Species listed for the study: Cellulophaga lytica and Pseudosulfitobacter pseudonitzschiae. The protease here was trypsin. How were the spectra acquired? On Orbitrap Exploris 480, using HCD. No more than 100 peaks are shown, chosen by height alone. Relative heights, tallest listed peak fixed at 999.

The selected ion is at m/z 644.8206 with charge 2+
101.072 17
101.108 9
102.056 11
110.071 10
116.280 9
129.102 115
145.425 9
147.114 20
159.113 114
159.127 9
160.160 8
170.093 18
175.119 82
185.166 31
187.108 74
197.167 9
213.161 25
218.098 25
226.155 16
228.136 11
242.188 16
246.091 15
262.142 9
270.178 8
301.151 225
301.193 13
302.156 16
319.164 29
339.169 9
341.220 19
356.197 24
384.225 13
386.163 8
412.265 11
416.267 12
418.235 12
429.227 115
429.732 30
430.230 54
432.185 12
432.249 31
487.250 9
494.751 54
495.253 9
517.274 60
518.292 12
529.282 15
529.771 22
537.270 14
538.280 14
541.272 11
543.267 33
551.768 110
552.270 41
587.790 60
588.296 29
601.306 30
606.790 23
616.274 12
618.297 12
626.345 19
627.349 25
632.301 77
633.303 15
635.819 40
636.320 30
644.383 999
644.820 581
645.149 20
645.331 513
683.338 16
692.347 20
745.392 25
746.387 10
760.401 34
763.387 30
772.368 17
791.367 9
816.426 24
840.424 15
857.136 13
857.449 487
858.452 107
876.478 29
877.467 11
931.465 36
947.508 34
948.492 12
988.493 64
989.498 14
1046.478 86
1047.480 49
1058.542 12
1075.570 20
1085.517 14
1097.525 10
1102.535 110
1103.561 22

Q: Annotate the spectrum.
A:
y1 +R	175.12
y4 +NVE	517.27
y5 +D	632.30
y6 +K	760.40
y7 +P	857.45
y7++	429.23
y8 +M	988.49
y8++	494.75
y9 +N	1102.54
y9++	551.77
y10++ +V	601.31
b2 +SV	187.11
b3 +N	301.15
b4 +M	432.19
b7 +PKD	772.37
y7-NH3	840.42
y9-NH3	1085.52
a2	159.11
parent-H2O++	635.82
parent++	644.82
internal NM-CO	218.10
internal PK	226.16
internal NM	246.09
internal PKDNVE	683.34
imm K	101.11
imm E	102.06
b3 M+1	302.16
y7++ M+1	429.73
y8++ M+1	495.25
y9++ M+1	552.27
y5 M+1	633.30
parent-H2O++ M+1	636.32
y7 M+1	858.45
y8 M+1	989.50

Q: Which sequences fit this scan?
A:
1) SVNMPKDNVER 99%

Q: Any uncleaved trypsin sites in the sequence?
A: Missed after K6; count 1.

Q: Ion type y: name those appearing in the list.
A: y1, y4, y5, y6, y7, y8, y9 and y10.

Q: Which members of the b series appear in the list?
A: b2, b3, b4 and b7.